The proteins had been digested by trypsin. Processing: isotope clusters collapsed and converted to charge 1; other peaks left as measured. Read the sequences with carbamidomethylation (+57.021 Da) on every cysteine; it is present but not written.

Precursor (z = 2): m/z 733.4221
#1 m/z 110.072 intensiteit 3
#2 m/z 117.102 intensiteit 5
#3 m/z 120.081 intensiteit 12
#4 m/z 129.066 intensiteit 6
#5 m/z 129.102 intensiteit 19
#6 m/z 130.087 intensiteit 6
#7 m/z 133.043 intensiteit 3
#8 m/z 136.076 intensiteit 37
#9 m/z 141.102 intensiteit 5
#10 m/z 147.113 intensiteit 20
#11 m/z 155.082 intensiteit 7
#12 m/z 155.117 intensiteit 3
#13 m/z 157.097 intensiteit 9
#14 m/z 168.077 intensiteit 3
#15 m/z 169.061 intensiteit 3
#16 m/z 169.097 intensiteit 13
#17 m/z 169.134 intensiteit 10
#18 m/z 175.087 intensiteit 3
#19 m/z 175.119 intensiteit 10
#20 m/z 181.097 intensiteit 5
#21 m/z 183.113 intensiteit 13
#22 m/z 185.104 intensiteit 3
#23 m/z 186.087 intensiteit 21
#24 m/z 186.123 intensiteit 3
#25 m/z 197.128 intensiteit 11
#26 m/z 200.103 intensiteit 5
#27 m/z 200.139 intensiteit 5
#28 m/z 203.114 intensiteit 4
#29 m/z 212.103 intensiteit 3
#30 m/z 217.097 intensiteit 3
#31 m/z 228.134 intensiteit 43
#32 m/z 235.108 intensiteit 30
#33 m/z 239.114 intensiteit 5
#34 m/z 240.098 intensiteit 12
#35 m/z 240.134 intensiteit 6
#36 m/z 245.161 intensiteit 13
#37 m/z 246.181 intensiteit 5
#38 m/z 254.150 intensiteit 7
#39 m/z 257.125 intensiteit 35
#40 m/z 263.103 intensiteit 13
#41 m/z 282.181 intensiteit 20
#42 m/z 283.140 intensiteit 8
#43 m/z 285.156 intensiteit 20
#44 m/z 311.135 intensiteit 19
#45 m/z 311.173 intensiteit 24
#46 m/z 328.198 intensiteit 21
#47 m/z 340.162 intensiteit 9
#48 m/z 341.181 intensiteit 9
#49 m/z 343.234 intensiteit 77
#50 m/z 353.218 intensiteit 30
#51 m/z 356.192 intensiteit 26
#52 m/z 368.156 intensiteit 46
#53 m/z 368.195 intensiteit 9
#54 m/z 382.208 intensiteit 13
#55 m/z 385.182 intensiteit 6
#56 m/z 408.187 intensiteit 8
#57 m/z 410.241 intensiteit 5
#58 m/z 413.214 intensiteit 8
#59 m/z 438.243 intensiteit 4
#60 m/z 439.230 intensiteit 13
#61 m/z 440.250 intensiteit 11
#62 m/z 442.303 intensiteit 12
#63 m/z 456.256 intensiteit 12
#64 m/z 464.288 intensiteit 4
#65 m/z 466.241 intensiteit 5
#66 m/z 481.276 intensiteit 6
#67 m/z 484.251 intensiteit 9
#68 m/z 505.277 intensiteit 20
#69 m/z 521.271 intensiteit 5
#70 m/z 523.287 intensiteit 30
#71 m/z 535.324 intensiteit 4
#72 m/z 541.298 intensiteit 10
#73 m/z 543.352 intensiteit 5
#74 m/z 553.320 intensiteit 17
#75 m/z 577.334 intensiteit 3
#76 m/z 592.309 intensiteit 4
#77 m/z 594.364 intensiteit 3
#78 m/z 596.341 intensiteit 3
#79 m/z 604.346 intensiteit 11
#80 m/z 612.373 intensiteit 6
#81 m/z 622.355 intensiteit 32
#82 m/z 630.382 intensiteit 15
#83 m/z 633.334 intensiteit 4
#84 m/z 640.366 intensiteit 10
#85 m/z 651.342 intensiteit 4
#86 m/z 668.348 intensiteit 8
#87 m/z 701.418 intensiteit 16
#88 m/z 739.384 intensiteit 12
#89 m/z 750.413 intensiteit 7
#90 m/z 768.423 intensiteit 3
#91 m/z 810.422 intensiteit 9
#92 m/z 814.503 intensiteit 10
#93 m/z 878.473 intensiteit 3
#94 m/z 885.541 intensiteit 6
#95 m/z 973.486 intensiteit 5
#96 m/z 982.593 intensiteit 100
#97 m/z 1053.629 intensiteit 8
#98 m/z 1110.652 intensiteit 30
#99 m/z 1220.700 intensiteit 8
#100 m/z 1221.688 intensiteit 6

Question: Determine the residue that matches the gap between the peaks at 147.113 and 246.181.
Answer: Delta = 99.068; match: valine (V) (residue mass 99.068).

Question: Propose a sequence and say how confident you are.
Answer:
* AGVQGAPALASTVPVK [0.99]

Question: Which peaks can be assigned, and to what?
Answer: 982.593 y10; 343.234 y3; 228.134 b3; 257.125 int(QGA); 353.218 int(APAL); 1110.652 y12; 356.192 b4; 328.198 a4; 147.113 y1; 282.181 int(PAL); 285.156 int(GVQ); 129.102 y1-18; 701.418 y7; 630.382 y6; 442.303 y4; 456.256 a6; 440.250 int(PALAS); 814.503 y8; 541.298 int(PALAST); 484.251 b6; 1220.700 y13-18; 413.214 b5; 1053.629 y11; 130.087 y1-17; 129.066 b2; 612.373 y6-18; 885.541 y9; 240.134 int(APA); 1221.688 y13-17; 246.181 y2; 543.352 y5; 466.241 b6-18; 200.139 a3

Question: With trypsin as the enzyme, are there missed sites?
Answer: It has none.